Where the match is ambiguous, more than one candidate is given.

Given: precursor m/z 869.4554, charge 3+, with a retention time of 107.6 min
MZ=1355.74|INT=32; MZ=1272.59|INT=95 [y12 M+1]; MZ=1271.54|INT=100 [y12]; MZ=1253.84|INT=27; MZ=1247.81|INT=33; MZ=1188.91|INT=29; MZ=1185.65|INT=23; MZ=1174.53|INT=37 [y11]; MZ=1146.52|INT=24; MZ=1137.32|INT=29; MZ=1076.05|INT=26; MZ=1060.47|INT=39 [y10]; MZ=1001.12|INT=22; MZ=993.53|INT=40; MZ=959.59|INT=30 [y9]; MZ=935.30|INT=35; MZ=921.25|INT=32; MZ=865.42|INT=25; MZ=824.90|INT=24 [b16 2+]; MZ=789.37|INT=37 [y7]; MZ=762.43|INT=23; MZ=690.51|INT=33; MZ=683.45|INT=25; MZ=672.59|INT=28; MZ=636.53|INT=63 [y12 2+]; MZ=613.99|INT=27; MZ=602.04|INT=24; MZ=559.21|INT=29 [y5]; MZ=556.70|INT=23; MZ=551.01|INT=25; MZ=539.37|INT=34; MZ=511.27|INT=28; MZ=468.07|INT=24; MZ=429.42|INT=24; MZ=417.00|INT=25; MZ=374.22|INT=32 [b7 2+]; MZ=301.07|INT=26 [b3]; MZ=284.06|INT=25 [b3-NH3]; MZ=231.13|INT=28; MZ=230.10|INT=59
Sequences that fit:
* DGQIDAFFVTAGIPNTAVTELAVTR [very likely, 90%]
Calculated mass: 2605.3388 Da | Cleavages seen: 8 of 24 | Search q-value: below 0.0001 | Source protein: TRAP transporter solute receptor, TAXI family (HMPREF0389_00704, D6GPT1) | Protein positions: 204-228 | Taxon: Filifactor alocis | Order not fixed by the main ion series: D1-Q3, I4-F7, F8-I13, A17-V18, T19-E20, L21-R25

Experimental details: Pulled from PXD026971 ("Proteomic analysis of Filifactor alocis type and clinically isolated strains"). Origin (species): Filifactor alocis. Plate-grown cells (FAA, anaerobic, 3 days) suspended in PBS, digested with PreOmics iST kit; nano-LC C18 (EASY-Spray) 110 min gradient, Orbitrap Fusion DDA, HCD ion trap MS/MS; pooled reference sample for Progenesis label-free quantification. The sample was digested using trypsin. Instrument: Orbitrap Fusion (fragmentation by HCD). Fragment m/z values are accurate only to about 0.5.